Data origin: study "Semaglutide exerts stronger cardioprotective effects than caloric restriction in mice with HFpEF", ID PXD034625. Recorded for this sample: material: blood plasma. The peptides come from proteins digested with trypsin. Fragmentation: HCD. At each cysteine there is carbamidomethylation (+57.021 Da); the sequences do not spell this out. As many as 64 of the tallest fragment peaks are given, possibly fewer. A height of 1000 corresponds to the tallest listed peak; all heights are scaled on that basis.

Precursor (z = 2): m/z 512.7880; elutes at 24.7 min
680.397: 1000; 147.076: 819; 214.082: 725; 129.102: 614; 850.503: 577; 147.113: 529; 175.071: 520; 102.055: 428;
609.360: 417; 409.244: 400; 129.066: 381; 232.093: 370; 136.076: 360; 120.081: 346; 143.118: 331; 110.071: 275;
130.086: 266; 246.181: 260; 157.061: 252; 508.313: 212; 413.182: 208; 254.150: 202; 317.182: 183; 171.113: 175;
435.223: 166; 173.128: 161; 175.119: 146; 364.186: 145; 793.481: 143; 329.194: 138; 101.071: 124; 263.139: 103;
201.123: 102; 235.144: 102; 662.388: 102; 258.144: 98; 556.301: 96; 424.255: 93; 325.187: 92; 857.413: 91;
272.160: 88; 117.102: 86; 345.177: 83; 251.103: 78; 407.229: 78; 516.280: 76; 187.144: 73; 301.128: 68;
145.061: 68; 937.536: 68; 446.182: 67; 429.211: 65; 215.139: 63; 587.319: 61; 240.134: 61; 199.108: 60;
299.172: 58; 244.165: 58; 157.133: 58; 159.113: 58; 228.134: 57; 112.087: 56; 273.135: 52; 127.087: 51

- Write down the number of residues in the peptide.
  10 residues in total.

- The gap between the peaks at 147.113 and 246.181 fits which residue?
  The distance between the peaks is 99.068, which fits the residue mass of valine (V), 99.068.

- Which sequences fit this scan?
  SSGLATVYVK (prob. 0.99)

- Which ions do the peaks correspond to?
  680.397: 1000 y6+; 147.076: 819 a2+; 214.082: 725 b3-H2O+; 129.102: 614 y1-H2O+; 850.503: 577 y8+; 147.113: 529 y1+; 175.071: 520 b2+; 102.055: 428 none;
609.360: 417 y5+; 409.244: 400 y3+; 129.066: 381 none; 232.093: 370 b3+; 136.076: 360 immonium Y; 120.081: 346 none; 143.118: 331 int. GL-CO; 110.071: 275 none;
130.086: 266 y1-NH3+; 246.181: 260 y2+; 157.061: 252 b2-H2O+; 508.313: 212 y4+; 413.182: 208 none; 254.150: 202 int. ATV-H2O; 317.182: 183 a4+; 171.113: 175 int. GL;
435.223: 166 int. ATVY; 173.128: 161 int. TV-CO; 175.119: 146 none; 364.186: 145 int. TVY; 793.481: 143 y7+; 329.194: 138 none; 101.071: 124 none; 263.139: 103 int. VY;
201.123: 102 int. TV; 235.144: 102 int. VY-CO; 662.388: 102 y6-H2O+; 258.144: 98 int. SGL; 556.301: 96 none; 424.255: 93 none; 325.187: 92 none; 857.413: 91 none;
272.160: 88 int. ATV; 117.102: 86 none; 345.177: 83 b4+; 251.103: 78 none; 407.229: 78 none; 516.280: 76 none; 187.144: 73 none; 301.128: 68 none;
145.061: 68 int. SG; 937.536: 68 y9+; 446.182: 67 none; 429.211: 65 none; 215.139: 63 none; 587.319: 61 none; 240.134: 61 int. SGL-H2O; 199.108: 60 none;
299.172: 58 none; 244.165: 58 none; 157.133: 58 none; 159.113: 58 none; 228.134: 57 none; 112.087: 56 none; 273.135: 52 none; 127.087: 51 none